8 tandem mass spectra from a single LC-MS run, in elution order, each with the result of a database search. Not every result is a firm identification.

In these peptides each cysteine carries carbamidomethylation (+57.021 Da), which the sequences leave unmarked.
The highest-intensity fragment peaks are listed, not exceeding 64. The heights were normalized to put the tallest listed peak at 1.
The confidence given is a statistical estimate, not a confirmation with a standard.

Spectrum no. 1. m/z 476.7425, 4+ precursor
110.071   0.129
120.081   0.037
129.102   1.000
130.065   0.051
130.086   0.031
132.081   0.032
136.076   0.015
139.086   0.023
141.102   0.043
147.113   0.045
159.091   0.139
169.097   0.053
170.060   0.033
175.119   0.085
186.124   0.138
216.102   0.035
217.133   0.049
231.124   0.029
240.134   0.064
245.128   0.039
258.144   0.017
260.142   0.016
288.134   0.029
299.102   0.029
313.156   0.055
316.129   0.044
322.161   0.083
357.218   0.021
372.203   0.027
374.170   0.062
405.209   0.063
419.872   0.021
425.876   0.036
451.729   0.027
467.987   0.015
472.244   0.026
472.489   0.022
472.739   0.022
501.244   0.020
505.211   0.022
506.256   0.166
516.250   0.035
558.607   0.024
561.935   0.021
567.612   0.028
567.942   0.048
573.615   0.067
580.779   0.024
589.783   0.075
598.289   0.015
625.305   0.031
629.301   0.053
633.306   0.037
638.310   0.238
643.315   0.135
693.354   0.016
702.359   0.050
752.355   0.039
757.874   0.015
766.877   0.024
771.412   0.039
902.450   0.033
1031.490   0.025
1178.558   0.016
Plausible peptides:
1) GKWEKPFEMKHTTER | 99%
Elemental formula: C85H130N24O24S
Bonds covered: 12 of 14
Source protein: Alpha-1-antiproteinase (SERPINA1, P34955)
Protein's organism: Bos taurus
Measured neutral mass: 1902.941 Da
Fragment annotation: 175.119 -> y1; 405.209 -> y3; 506.256 -> y4; 643.315 -> y5; 322.161 -> y5 2+; 771.412 -> y6; 902.450 -> y7; 451.729 -> y7 2+; 1031.490 -> y8; 516.250 -> y8 2+; 1178.558 -> y9; 589.783 -> y9 2+; 638.310 -> y10 2+; 425.876 -> y10 3+; 702.359 -> y11 2+; 766.877 -> y12 2+; 573.615 -> y13 3+; 186.124 -> b2; 372.203 -> b3; 501.244 -> b4; 625.305 -> y5-H2O; 313.156 -> y5-H2O 2+; 580.779 -> y9-H2O 2+; 629.301 -> y10-H2O 2+; 693.354 -> y11-H2O 2+; 757.874 -> y12-H2O 2+; 169.097 -> b2-NH3; 472.244 -> parent-H2O 4+; 472.489 -> parent-NH3 4+; 217.133 -> int PF-CO; 240.134 -> int EK-H2O; 245.128 -> int PF; 258.144 -> int EK; 260.142 -> int MK; 288.134 -> int WE-CO; 316.129 -> int WE; 374.170 -> int PFE; 505.211 -> int PFEM; 633.306 -> int PFEMK; 110.071 -> imm. H; 120.081 -> imm. F; 159.091 -> imm. W; 472.739 -> parent-NH3 4+ 13C

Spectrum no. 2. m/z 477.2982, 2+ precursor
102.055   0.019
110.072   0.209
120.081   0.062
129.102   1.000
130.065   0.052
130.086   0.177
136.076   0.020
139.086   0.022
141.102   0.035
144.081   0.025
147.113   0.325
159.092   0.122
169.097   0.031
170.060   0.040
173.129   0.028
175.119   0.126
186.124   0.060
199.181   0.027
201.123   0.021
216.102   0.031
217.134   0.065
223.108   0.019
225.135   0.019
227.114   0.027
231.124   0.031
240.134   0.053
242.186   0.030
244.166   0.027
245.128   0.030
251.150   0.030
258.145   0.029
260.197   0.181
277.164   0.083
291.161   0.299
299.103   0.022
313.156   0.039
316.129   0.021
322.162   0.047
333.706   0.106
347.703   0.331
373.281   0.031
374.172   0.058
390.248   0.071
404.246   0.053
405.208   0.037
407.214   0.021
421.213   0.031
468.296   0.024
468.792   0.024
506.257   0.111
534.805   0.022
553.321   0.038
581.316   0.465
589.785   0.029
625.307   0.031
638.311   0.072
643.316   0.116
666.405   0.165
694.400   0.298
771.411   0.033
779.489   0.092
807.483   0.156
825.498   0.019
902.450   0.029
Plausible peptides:
1) SRLSHLIK | 80%
2) something else | 20%
Measured neutral mass: 952.582 Da
Fragment annotation: 147.113 -> y1; 260.197 -> y2; 373.281 -> y3; 581.316 -> b5; 291.161 -> b5 2+; 694.400 -> b6; 347.703 -> b6 2+; 807.483 -> b7; 404.246 -> b7 2+; 129.102 -> y1-H2O; 130.086 -> y1-NH3; 242.186 -> y2-H2O; 227.114 -> b2-NH3; 553.321 -> a5; 666.405 -> a6; 779.489 -> a7; 468.296 -> parent-H2O 2+; 173.129 -> int LS-CO; 201.123 -> int LS; 251.150 -> int HL; 110.072 -> imm. H
Likely interfering peptide: GKWEKPFEMKHTTER, charge 4, m/z 476.74; its peaks: 175.119 -> y1; 186.124 -> b2; 405.208 -> y3; 506.257 -> y4; 643.316 -> y5; 771.411 -> y6; 902.450 -> y7

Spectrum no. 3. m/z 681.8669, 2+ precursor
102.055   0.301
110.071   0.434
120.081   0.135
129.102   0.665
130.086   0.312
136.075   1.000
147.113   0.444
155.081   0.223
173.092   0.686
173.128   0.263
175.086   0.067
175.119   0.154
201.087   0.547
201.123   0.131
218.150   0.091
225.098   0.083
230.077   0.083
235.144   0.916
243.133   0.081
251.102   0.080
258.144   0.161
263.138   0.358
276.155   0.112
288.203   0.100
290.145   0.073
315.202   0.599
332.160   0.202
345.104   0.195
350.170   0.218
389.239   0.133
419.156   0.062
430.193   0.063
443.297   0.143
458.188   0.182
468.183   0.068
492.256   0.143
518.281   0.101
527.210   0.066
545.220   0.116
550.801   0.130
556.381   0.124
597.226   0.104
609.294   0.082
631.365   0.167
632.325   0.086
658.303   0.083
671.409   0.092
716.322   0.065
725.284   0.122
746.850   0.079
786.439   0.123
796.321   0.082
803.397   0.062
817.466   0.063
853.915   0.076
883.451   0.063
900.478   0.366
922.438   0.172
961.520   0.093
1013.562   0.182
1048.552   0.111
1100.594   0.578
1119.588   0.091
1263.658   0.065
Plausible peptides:
1) VYSLNDDLKPAK | 99%
Elemental formula: C61H99N15O20
Bonds covered: 11 of 11
Source protein: Complement C5 (C5, P01031)
Protein's organism: Homo sapiens
Measured neutral mass: 1361.719 Da
Fragment annotation: 147.113 -> y1; 218.150 -> y2; 315.202 -> y3; 443.297 -> y4; 556.381 -> y5; 671.409 -> y6; 786.439 -> y7; 900.478 -> y8; 1013.562 -> y9; 1100.594 -> y10; 550.801 -> y10 2+; 1263.658 -> y11; 263.138 -> b2; 350.170 -> b3; 129.102 -> y1-H2O; 130.086 -> y1-NH3; 201.123 -> y2-NH3; 883.451 -> y8-NH3; 332.160 -> b3-H2O; 235.144 -> a2; 230.077 -> int ND; 251.102 -> int YS; 345.104 -> int NDD; 430.193 -> int SLND; 458.188 -> int LNDD; 136.075 -> imm. Y
Likely interfering peptide: AEAGDSHEQASGSSVLELEK, charge 3, m/z 681.99; its peaks: 201.087 -> b2; 276.155 -> y2; 389.239 -> y3; 518.281 -> y4; 631.365 -> y5; 817.466 -> y7; 961.520 -> y9; 1048.552 -> y10; 1119.588 -> y11

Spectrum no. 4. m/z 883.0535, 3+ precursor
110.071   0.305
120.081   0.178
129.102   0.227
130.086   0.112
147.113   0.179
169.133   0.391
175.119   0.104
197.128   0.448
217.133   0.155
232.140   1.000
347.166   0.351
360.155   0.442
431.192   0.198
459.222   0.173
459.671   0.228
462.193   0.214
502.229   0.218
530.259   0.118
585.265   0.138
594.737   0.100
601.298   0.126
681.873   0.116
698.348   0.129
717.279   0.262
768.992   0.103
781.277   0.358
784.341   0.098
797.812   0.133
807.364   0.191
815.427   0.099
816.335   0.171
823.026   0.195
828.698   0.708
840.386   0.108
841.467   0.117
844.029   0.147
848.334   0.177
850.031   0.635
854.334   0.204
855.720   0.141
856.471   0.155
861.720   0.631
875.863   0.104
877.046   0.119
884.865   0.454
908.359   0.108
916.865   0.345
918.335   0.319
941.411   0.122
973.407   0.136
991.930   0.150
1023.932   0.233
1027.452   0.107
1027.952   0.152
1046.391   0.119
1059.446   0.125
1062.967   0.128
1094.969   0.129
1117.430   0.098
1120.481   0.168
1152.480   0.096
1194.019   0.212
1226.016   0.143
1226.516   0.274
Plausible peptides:
1) VPFDAATLHTSTAM(ox)AAQHGM(ox)DDDGR | 99%
Elemental formula: C108H167N33O41S2
Bonds covered: 19 of 24
Source protein: Gelsolin (GSN, Q3SX14)
Protein's organism: Bos taurus
Measured neutral mass: 2646.139 Da
Fragment annotation: 175.119 -> y1; 232.140 -> y2; 347.166 -> y3; 462.193 -> y4; 781.277 -> y7; 918.335 -> y8; 459.671 -> y8 2+; 1046.391 -> y9; 1117.430 -> y10; 594.737 -> y11 2+; 797.812 -> y15 2+; 848.334 -> y16 2+; 916.865 -> y17 2+; 973.407 -> y18 2+; 1023.932 -> y19 2+; 1059.446 -> y20 2+; 1094.969 -> y21 2+; 1152.480 -> y22 2+; 1226.016 -> y23 2+; 850.031 -> y24 3+; 197.128 -> b2; 459.222 -> b4; 530.259 -> b5; 601.298 -> b6; 815.427 -> b8; 717.279 -> y7-CH4SO; 854.334 -> y8-CH4SO; 816.335 -> y16-CH4SO 2+; 884.865 -> y17-CH4SO 2+; 908.359 -> y17-NH3 2+; 941.411 -> y18-CH4SO 2+; 991.930 -> y19-CH4SO 2+; 1062.967 -> y21-CH4SO 2+; 1120.481 -> y22-CH4SO 2+; 1194.019 -> y23-CH4SO 2+; 1027.452 -> b20-NH3 2+; 169.133 -> a2; 861.720 -> parent-CH4SO 3+; 877.046 -> parent-H2O 3+; 360.155 -> int PFD; 431.192 -> int PFDA; 502.229 -> int PFDAA; 110.071 -> imm. H; 120.081 -> imm. F; 1027.952 -> b20-NH3 2+ 13C; 1226.516 -> y23 2+ 13C

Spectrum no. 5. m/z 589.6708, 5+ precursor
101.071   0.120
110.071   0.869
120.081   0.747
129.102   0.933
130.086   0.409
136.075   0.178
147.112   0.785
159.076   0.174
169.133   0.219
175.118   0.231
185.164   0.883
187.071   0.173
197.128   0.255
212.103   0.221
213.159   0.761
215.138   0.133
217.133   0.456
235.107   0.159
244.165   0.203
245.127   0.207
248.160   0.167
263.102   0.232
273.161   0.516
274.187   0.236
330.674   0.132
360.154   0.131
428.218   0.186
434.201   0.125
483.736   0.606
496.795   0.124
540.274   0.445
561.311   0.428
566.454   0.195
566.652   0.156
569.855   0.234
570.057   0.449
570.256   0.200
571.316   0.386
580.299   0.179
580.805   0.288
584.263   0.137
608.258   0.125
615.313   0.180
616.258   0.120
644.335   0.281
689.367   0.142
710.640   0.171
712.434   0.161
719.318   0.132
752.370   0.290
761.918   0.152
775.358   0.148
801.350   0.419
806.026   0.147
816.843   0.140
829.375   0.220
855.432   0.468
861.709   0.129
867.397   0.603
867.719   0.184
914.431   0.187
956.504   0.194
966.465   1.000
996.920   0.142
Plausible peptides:
1) VPFDAATLHTSTAMAAQHGM(ox)DDDGRGQK | 55%
2) VPFDAATLHTSTAM(ox)AAQHGMDDDGRGQK | 30%
Source protein: Gelsolin (GSN, Q3SX14)
Protein's organism: Bos taurus
Measured neutral mass: 2943.318 Da
Fragment annotation, taking the likeliest candidate: 147.112 -> y1; 273.161 -> y5 2+; 330.674 -> y6 2+; 616.258 -> y11 2+; 816.843 -> y15 2+; 996.920 -> y19 2+; 710.640 -> y20 3+; 829.375 -> y24 3+; 867.719 -> y25 3+; 569.855 -> y27 5+; 197.128 -> b2; 129.102 -> y1-H2O; 130.086 -> y1-NH3; 584.263 -> y11-CH4SO 2+; 169.133 -> a2; 360.154 -> int PFD; 101.071 -> imm. Q; 110.071 -> imm. H; 120.081 -> imm. F; 570.057 -> y27 5+ 13C; 570.256 -> y27 5+ 13C2
Likely interfering peptide: VLVDHFGYTK, charge 2, m/z 589.81; its peaks: 213.159 -> b2; 248.160 -> y2; 615.313 -> y5; 752.370 -> y6; 867.397 -> y7; 966.465 -> y8

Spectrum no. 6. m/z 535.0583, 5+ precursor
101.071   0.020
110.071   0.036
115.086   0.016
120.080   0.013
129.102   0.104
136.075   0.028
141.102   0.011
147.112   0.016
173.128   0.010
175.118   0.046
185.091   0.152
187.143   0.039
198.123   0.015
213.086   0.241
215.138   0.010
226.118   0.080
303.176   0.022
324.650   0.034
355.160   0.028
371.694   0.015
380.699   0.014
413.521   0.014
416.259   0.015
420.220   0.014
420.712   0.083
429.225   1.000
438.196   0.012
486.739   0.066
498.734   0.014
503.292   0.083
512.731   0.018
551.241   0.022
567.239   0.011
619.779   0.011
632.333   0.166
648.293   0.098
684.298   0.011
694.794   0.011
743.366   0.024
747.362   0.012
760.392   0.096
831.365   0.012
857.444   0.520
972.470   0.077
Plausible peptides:
1) HTTERDFHVDEQTTVKVPMMNR | 90%
Elemental formula: C112H179N35O37S2
Bonds covered: 7 of 21
Source protein: Alpha-1-antiproteinase (SERPINA1, P34955)
Protein's organism: Bos taurus
Measured neutral mass: 2670.255 Da
Fragment annotation: 175.118 -> y1; 551.241 -> y4; 648.293 -> y5; 324.650 -> y5 2+; 747.362 -> y6; 512.731 -> b8 2+; 619.779 -> b10 2+; 413.521 -> b10 3+; 684.298 -> b11 2+; 101.071 -> imm. Q; 110.071 -> imm. H; 120.080 -> imm. F

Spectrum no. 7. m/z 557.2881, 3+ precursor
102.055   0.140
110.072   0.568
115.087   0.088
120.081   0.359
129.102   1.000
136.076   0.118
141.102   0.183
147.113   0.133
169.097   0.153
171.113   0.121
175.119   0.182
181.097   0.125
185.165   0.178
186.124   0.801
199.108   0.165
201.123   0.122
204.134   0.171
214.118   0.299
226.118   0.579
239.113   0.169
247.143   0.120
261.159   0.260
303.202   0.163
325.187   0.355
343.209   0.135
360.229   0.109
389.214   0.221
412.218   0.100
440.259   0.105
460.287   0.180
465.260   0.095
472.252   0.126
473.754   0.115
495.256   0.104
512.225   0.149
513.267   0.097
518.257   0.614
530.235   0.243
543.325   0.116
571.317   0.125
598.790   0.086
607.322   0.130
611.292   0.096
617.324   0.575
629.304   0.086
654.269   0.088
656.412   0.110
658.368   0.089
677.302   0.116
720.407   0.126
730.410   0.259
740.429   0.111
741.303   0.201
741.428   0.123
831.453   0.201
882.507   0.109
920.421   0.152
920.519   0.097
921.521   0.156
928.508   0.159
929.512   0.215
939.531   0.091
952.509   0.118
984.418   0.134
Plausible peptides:
1) NVIFVIDKSGSM(ox)MGR | 50%
2) NVIFVIDKSGSMM(ox)GR | 40%
Source protein: Inter-alpha-trypsin inhibitor heavy chain H4 (ITIH4, Q3T052)
Protein's organism: Bos taurus
Measured neutral mass: 1668.842 Da
Fragment annotation, taking the likeliest candidate: 175.119 -> y1; 654.269 -> y6; 741.303 -> y7; 984.418 -> y9; 598.790 -> y11 2+; 214.118 -> b2; 677.302 -> y7-CH4SO; 920.421 -> y9-CH4SO; 186.124 -> a2; 120.081 -> imm. F
Likely interfering peptide: KAPQLTSPELM(ox)ALTR, charge 3, m/z 557.98; its peaks: 460.287 -> y4; 607.322 -> y5; 720.407 -> y6; 952.509 -> b9

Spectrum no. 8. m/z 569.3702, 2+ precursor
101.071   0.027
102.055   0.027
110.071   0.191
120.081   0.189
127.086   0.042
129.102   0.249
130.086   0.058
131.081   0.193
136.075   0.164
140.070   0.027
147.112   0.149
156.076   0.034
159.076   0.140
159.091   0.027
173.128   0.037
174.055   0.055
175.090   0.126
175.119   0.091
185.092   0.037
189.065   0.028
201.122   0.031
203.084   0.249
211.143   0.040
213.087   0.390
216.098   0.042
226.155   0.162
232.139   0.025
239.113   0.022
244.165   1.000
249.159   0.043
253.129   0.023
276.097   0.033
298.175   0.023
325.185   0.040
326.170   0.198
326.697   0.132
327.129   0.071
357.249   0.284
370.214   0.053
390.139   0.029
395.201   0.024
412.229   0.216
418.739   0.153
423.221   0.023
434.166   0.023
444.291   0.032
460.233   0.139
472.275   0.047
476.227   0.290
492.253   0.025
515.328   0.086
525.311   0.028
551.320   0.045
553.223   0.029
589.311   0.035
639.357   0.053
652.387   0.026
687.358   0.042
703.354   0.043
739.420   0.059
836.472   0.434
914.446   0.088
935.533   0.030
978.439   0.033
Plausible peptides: unidentified
Measured neutral mass: 1136.726 Da

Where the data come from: Organisms in this study: Homo sapiens and Mycobacterium tuberculosis H37Rv. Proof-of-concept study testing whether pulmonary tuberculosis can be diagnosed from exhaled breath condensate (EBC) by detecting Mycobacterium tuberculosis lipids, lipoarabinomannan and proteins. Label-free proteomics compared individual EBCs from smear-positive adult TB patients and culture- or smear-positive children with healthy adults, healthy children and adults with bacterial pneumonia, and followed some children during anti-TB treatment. The sample: material: exhaled breath condensate; extract: total protein, trypsin digest. The protease here was trypsin. The mass spectrometer used for acquisition was Q Exactive HF-X.